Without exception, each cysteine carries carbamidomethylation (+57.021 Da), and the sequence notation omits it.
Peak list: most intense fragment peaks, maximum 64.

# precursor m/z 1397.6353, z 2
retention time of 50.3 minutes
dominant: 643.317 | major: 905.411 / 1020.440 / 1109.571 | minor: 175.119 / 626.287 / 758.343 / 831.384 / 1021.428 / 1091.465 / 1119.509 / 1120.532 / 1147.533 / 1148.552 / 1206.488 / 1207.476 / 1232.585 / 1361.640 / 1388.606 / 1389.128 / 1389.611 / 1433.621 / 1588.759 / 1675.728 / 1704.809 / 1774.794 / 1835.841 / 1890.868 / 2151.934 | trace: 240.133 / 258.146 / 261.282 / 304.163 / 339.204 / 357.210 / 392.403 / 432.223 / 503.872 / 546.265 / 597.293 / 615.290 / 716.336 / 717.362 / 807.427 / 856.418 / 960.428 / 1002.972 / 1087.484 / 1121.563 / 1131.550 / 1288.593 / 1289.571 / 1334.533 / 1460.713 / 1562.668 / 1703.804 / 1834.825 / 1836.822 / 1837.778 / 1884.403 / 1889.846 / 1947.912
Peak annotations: 175.119 y1 +R, 304.163 y2 +E, 432.223 y3 +Q, 546.265 y4 +N, 643.317 y5 +P, 758.343 y6 +D, 905.411 y7 +F, 1020.440 y8 +D, 1119.509 y9 +V, 1232.585 y10 +L, 1361.640 y11 +E, 1460.713 y12 +V, 1588.759 y13 +Q, 1703.804 y14 +D, 1834.825 y15 +M, 258.146 b2 +KE, 357.210 b3 +V, 615.290 b5 +EE, 716.336 b6 +T, 831.384 b7 +D, 960.428 b8 +E, 1091.465 b9 +M, 1206.488 b10 +D, 1334.533 b11 +Q, 1433.621 b12 +V, 1562.668 b13 +E, 1675.728 b14 +L, 1774.794 b15 +V, 1889.846 b16 +D, 2151.934 b18 +FD, 626.287 y5-NH3, 240.133 b2-H2O, 339.204 b3-H2O, 597.293 b5-H2O, 1388.606 p-H2O^2+, 1389.128 p-NH3^2+, 1835.841 y15 iso1
Best candidate: KEVEETDEMDQVELVDFDPNQER (strong, 90%)
Chemical formula: C116H180N30O48S | Explained intensity: 72% | Cleavages seen: 20 of 22 | Species: Homo sapiens | Neutral mass: 2793.256 Da | Order not fixed by the main ion series: K1-E2

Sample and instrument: The sample comes from Homo sapiens. Peptides were produced with trypsin as the protease. Spectra were acquired by HCD fragmentation.